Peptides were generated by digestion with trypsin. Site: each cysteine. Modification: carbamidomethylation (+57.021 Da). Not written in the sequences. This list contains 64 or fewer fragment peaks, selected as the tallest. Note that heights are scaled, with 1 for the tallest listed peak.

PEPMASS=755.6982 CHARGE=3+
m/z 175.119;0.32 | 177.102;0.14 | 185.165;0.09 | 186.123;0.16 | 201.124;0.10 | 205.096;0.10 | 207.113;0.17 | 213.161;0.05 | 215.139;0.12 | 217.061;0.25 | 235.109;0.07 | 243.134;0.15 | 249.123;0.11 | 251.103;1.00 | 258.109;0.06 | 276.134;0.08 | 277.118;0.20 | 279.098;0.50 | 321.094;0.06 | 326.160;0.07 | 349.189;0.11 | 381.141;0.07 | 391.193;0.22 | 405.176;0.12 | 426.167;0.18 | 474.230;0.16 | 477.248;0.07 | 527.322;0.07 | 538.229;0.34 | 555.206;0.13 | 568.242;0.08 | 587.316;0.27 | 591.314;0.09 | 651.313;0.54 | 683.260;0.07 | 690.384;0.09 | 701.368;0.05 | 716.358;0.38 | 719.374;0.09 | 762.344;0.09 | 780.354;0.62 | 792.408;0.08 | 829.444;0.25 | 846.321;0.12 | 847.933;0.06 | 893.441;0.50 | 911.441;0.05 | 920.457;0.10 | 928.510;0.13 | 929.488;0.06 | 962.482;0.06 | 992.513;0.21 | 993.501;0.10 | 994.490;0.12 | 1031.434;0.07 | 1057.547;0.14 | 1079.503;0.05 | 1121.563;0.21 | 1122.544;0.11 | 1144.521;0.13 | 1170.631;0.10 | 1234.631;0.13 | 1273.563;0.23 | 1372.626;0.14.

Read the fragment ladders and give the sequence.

The precursor is at m/z 755.6982, its charge is 3+, and its neutral mass is 2264.073 Da.

y ions, from the C-terminus, starting at water plus a proton (19.018):
y1 175.119: +156.101 = R
y3 391.193: +216.074 = possibly D + T, or E + S (order not shown)
y4 538.229: +147.036 = M(+15.99)
y5 651.313: +113.084 = L/I
y6 780.354: +129.041 = E
y7 893.441: +113.087 = L/I
y8 992.513: +99.072 = V
y9 1121.563: +129.050 = E
y10 1234.631: +113.068 = L/I
Intact peptide (MH+) less the final y ion: 1030.45 = a gap that this step does not resolve

With a proton (1.007) as the starting point, the b ladder from the N-terminus reads:
b2 279.098: +278.091 = possibly D + Y, or F + M, or M + M(+15.99) (order not shown)
b3 426.167: +147.069 = F
b4 555.206: +129.039 = E
b5 683.260: +128.054 = Q
b6 846.321: +163.061 = Y
b8 1031.434: +185.113 = possibly G + K (order not shown)
b9 1144.521: +113.087 = L/I
b10 1273.563: +129.042 = E
b11 1372.626: +99.063 = V

Putting the steps together: <278.091>FEQY<185.113>LEVLELM[+15.9949]<216.074>R. This is not a full sequence. Leu and Ile weigh the same, so both are written L.

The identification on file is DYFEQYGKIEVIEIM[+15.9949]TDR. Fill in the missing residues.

The gap of 278.091 is DY, calculated 278.090.
The gap of 185.113 is GK, calculated 185.116.
The gap of 216.074 is TD, calculated 216.075.
The whole peptide comes to 2264.067 Da, against 2264.073 measured.

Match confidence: secure
Ions assigned: 175.119 y1 | 185.165 internal-VI-CO | 186.123 internal-GK | 213.161 internal-VI | 215.139 internal-IE-CO | 243.134 internal-IE | 249.123 internal-FE-CO | 251.103 a2 | 258.109 internal-EQ | 277.118 internal-FE | 279.098 b2 | 326.160 y5 2+ | 349.189 internal-YGK | 391.193 y3 | 405.176 internal-FEQ | 426.167 b3 | 474.230 y4-CH4SO | 477.248 internal-QYGK | 538.229 y4 | 555.206 b4 | 568.242 internal-YFEQ | 587.316 y5-CH4SO | 651.313 y5 | 683.260 b5 | 701.368 y12-H2O 2+ | 716.358 y6-CH4SO | 762.344 y6-H2O | 780.354 y6 | 829.444 y7-CH4SO | 846.321 b6 | 893.441 y7 | 911.441 y15-H2O 2+ | 920.457 y15 2+ | 928.510 y8-CH4SO | 992.513 y8 | 1031.434 b8 | 1057.547 y9-CH4SO | 1121.563 y9 | 1144.521 b9 | 1170.631 y10-CH4SO | 1234.631 y10 | 1273.563 b10 | 1372.626 b11